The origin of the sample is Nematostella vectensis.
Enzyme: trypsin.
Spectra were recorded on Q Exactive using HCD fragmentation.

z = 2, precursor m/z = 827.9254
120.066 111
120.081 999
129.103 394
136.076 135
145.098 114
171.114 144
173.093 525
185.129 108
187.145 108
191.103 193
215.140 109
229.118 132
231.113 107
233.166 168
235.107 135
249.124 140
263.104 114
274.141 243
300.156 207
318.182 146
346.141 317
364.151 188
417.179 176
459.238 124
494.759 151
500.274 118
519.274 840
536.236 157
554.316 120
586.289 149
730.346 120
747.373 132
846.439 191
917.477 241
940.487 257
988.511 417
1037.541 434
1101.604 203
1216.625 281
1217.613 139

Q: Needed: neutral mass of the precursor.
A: 1653.836 Da, obtained as 2 × (m/z − 1.00728).

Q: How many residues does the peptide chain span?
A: The peptide has 15 residues.

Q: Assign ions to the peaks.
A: 120.066: y1 | 191.103: y2 | 747.373: b6 | 846.439: b7 | 917.477: b8 | 459.238: b8^2 | 988.511: b9 | 494.759: b9^2 | 1101.604: b10 | 1216.625: b11 | 173.093: y2-18 | 274.141: y3-18 | 536.236: y5-18 | 730.346: b6-17 | 233.166: a2 | 171.114: internal VA | 185.129: internal AI | 229.118: internal EV | 231.113: internal FT-18 | 235.107: internal DF-28 | 249.124: internal FT | 263.104: internal DF | 300.156: internal EVA | 346.141: internal DFT-18 | 364.151: internal DFT | 120.081: F immonium

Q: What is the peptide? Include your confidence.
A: FLKDNEVAAIDFTAT
Estimated probability: 0.99
Close rivals: -

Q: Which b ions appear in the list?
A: b6, b7, b8, b9, b10 and b11.

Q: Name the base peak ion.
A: The identity of the m/z 120.081 peak is F immonium: the immonium ion of phenylalanine.

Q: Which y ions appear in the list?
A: y1 and y2.